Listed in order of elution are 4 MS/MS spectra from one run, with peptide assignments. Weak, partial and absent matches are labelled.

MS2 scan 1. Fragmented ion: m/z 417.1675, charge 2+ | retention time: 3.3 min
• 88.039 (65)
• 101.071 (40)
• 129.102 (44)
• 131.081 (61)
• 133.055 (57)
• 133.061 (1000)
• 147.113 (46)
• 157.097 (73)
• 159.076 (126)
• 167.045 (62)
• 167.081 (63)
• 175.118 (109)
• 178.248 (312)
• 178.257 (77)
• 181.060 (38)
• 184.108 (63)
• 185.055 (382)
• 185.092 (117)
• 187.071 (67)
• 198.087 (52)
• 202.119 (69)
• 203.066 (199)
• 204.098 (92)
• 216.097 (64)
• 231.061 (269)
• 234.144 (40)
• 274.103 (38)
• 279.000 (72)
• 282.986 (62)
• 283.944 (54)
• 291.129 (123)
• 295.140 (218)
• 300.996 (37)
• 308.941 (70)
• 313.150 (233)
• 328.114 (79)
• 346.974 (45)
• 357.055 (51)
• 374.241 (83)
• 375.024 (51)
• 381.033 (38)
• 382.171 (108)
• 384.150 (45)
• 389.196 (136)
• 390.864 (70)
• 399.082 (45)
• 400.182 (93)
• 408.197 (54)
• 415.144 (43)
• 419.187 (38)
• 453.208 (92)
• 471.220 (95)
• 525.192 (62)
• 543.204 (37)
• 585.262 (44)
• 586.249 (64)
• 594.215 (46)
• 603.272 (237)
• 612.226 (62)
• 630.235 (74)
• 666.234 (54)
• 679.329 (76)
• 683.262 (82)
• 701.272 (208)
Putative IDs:
* DDPSQSAN 99%
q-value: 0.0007; Measured neutral mass: 832.320 Da
Fragment matches:
a1: 88.04
immonium Q: 101.07
int SA-CO: 131.08
y1: 133.06
int PS-CO: 157.10
int SA: 159.08
int PS-H2O: 167.08
int PS: 185.09
y2-NH3: 187.07
int SQ-H2O: 198.09
a2: 203.07
y2: 204.10
int SQ: 216.10
b2: 231.06
y3-NH3: 274.10
y3: 291.13
int PSQ-H2O: 295.14
int PSQ: 313.15
b3: 328.11
int PSQS: 400.18
b4: 415.14
y4: 419.19
int PSQSA: 471.22
b5-H2O: 525.19
b5: 543.20
y6-H2O: 585.26
y6-NH3: 586.25
y6: 603.27
b6-H2O: 612.23
b6: 630.24
b7-H2O: 683.26
b7: 701.27

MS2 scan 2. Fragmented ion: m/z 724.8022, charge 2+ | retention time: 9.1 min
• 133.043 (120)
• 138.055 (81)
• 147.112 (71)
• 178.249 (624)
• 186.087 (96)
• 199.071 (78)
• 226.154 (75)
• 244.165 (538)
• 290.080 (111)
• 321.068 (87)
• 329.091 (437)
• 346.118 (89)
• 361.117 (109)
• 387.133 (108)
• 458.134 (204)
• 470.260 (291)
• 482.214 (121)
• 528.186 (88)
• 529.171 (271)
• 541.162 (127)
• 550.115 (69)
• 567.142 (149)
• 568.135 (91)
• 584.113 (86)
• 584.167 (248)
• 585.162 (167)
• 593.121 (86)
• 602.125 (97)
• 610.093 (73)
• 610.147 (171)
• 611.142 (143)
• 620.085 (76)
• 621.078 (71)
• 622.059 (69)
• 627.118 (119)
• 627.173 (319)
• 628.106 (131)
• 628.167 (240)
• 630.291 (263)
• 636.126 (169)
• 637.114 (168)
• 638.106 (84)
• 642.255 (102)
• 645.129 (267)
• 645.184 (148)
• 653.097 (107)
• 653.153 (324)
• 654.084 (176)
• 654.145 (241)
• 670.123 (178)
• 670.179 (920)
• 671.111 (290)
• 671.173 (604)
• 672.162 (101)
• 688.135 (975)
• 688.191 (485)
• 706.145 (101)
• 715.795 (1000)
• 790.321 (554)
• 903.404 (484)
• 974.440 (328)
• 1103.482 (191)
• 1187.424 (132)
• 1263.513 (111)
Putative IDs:
* QGC[+57.0215]EALC[+57.0215]C[+57.0215]PEPK 99%
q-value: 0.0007; Measured neutral mass: 1447.590 Da
Fragment matches:
immonium C(cam): 133.04
y1: 147.11
b2: 186.09
y2-H2O: 226.15
y2: 244.17
b3-NH3: 329.09
b3: 346.12
int C[+57.0215]EA: 361.12
int C[+57.0215]PE: 387.13
b4-NH3: 458.13
y4: 470.26
b5-H2O: 528.19
b5-NH3: 529.17
y5: 630.29
b6-NH3: 642.26
p-H2O++: 715.80
y6: 790.32
y7: 903.40
y8: 974.44
y9: 1103.48
b10-H2O: 1187.42
y10: 1263.51

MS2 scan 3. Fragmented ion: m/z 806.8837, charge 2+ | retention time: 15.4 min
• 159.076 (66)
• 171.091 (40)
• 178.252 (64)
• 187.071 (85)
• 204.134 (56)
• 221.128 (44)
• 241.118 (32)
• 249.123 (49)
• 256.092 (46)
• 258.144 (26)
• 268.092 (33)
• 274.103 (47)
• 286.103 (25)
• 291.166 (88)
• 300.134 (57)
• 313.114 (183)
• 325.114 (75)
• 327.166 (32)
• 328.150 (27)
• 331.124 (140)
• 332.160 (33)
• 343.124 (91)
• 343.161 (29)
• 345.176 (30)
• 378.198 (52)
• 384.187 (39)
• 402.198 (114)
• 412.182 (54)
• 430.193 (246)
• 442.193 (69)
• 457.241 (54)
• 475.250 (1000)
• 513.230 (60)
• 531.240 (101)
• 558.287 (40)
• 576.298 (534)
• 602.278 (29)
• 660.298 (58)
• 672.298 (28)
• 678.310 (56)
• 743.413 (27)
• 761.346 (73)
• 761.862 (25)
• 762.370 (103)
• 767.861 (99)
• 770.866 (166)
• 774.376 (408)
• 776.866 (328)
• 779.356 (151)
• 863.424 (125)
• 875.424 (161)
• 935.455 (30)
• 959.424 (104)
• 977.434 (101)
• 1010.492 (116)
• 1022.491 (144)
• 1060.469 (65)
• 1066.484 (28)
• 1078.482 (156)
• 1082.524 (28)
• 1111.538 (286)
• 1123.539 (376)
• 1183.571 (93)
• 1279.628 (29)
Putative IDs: not identified
Measured neutral mass: 1611.753 Da

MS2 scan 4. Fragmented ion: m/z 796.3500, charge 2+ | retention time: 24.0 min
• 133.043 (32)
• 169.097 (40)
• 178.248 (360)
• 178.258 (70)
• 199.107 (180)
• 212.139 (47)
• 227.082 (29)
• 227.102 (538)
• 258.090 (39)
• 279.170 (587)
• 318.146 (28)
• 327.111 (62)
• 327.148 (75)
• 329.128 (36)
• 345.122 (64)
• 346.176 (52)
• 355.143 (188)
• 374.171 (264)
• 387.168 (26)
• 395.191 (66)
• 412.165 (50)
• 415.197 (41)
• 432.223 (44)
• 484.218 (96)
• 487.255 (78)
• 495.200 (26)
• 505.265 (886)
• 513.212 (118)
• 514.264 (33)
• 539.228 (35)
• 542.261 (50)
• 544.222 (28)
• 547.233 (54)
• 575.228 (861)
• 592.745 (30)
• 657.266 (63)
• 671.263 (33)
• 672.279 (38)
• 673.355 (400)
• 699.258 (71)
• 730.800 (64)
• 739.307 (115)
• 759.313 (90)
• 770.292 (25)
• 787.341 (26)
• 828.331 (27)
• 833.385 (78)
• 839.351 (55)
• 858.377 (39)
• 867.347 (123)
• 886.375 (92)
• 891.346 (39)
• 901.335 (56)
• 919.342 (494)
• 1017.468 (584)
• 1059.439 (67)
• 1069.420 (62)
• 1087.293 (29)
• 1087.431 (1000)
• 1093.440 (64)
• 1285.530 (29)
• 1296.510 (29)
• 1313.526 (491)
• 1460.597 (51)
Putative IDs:
* YGPPC[+57.0215]PSC[+57.0215]PAPEFL 99%
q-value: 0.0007; Measured neutral mass: 1590.685 Da
Fragment matches:
immonium C(cam): 133.04
int PA: 169.10
int PE-CO: 199.11
int PE: 227.10
int PC[+57.0215]: 258.09
y2: 279.17
b3: 318.15
int C[+57.0215]PS-H2O: 327.11
int C[+57.0215]PA: 329.13
int C[+57.0215]PS: 345.12
int PPC[+57.0215]: 355.14
int PEF: 374.17
int PAPE: 395.19
int GPPC[+57.0215]: 412.17
b4: 415.20
y4-H2O: 487.26
y4: 505.27
int PSC[+57.0215]PA: 513.21
int PPC[+57.0215]PS: 539.23
int PAPEF: 542.26
a5: 547.23
b5: 575.23
b6: 672.28
y6: 673.36
int PPC[+57.0215]PSC[+57.0215]: 699.26
b7: 759.31
p-H2O++: 787.34
y7: 833.39
a8: 891.35
b8-H2O: 901.34
b8: 919.34
y9: 1017.47
a10: 1059.44
b10-H2O: 1069.42
b10: 1087.43
a12: 1285.53
b12: 1313.53
b13: 1460.60

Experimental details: The sample under study is from Homo sapiens. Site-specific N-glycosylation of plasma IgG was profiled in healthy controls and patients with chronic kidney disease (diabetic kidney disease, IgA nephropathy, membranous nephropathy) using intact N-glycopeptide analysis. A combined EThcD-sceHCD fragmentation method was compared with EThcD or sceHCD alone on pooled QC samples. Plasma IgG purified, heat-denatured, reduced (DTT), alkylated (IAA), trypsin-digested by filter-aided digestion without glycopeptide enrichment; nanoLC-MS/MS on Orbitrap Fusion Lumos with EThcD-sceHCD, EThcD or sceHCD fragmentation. Protein digestion was performed with trypsin. Instrument and fragmentation method: Orbitrap Fusion Lumos, HCD.